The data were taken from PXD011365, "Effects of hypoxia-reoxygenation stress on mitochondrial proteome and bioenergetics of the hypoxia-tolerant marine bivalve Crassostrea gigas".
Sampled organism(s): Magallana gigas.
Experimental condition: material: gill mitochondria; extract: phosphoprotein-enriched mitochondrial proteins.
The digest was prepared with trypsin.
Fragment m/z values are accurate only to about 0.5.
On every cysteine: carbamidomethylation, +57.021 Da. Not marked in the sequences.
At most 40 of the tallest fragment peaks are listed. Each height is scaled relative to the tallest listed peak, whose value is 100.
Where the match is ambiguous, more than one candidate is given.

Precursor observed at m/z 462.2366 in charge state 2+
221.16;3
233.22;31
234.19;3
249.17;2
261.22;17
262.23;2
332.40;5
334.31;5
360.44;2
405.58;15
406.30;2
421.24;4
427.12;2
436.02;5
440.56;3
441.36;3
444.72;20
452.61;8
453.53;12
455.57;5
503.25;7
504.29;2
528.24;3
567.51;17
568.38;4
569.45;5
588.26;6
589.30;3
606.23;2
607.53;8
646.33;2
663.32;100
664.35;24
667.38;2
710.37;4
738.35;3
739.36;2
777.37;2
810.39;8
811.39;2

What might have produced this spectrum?
LFCENIK
Match probability: 99%

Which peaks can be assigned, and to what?
* 233.22 = a2
* 261.22 = b2
* 405.58 = y6++
* 421.24 = b3
* 453.53 = parent-H2O++
* 503.25 = y4
* 504.29 = y4 isotope
* 663.32 = y5
* 664.35 = b5
* 777.37 = b6
* 810.39 = y6
* 811.39 = y6 isotope